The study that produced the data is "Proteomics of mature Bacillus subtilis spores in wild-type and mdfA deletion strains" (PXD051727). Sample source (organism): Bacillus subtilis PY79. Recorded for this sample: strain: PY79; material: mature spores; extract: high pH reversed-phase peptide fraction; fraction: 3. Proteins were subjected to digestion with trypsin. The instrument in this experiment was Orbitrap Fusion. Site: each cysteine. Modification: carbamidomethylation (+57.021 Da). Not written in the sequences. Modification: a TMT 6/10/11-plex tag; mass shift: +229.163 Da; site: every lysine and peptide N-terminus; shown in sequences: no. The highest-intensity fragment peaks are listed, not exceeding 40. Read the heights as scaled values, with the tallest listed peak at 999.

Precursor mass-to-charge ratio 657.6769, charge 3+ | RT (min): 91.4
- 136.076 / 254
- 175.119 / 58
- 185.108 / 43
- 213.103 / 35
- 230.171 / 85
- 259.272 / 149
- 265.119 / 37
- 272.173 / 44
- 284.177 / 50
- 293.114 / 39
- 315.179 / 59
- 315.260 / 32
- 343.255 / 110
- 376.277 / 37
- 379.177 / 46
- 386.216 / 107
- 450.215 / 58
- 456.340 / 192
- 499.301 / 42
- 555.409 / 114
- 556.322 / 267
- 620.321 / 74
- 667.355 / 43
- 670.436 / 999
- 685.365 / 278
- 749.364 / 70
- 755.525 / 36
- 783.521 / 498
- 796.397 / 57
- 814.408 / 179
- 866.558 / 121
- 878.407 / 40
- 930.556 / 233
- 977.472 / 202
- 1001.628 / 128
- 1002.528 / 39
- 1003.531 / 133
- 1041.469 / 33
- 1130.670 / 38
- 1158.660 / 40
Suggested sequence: LIVDLM(ox)YEEGLAGM(ox)R
Assignment confidence: firm, 99%
Could also be: nothing close
Formula: C83[13C]4H144N19[15N]O27S2
Calculated monoisotopic mass: 1970.0056 Da
Precursor mass error: +1.7 ppm
Matched intensity: 84%
Bonds covered: 12 of 14
Measured neutral mass: 1970.009 Da
Peaks accounted for: 136.076 [immonium Y] | 175.119 [y1] | 230.171 [whole tag] | 265.119 [internal YE-CO] | 293.114 [internal YE] | 315.179 [y3-CH4SO] | 315.260 [a1] | 343.255 [b1] | 379.177 [y3] | 386.216 [y4-CH4SO] | 450.215 [y4] | 456.340 [b2] | 499.301 [y5-CH4SO] | 555.409 [b3] | 556.322 [y6-CH4SO] | 620.321 [y6] | 670.436 [b4] | 685.365 [y7-CH4SO] | 749.364 [y7] | 755.525 [a5] | 783.521 [b5] | 814.408 [y8-CH4SO] | 866.558 [b6-CH4SO] | 878.407 [y8] | 930.556 [b6] | 977.472 [y9-CH4SO] | 1041.469 [y9] | 1158.660 [b8-CH4SO]